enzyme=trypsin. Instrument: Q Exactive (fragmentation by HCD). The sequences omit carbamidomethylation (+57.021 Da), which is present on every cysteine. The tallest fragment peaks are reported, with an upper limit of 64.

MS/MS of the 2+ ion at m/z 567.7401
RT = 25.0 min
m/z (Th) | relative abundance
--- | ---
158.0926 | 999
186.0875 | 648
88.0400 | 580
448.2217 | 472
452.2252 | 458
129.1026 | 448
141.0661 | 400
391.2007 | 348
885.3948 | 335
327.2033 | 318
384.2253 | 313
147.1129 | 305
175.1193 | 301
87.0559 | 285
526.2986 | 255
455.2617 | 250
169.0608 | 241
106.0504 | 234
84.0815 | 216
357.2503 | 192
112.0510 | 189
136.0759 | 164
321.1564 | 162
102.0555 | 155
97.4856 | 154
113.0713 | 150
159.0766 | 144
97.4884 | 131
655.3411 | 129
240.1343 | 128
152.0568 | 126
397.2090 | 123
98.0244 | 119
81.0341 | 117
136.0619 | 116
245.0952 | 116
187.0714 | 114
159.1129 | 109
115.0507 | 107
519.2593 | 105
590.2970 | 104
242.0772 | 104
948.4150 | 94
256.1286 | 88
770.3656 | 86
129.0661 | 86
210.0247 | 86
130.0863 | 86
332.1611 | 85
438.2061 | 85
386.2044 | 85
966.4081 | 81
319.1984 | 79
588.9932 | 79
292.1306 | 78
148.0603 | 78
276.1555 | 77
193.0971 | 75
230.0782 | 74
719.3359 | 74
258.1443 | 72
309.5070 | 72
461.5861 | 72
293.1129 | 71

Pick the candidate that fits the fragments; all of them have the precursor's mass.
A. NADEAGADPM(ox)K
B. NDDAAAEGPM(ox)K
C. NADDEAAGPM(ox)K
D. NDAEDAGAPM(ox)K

C, which is NADDEAAGPM(ox)K.

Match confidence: probable, 90%
Not ruled out: NADDEAAGP(ox)MK (unlikely, 5%)
Ion assignments (first sequence): 84.0815 immonium K-NH3, 87.0559 a1, 88.0400 immonium D, 102.0555 immonium E, 129.1026 y1-H2O, 130.0863 y1-NH3, 147.1129 y1, 158.0926 a2, 169.0608 b2-NH3, 186.0875 b2, 327.2033 y3-CH4SO, 384.2253 y4-CH4SO, 391.2007 y3, 448.2217 y4, 455.2617 y5-CH4SO, 519.2593 y5, 526.2986 y6-CH4SO, 590.2970 y6, 655.3411 y7-CH4SO, 719.3359 y7, 770.3656 y8-CH4SO, 885.3948 y9-CH4SO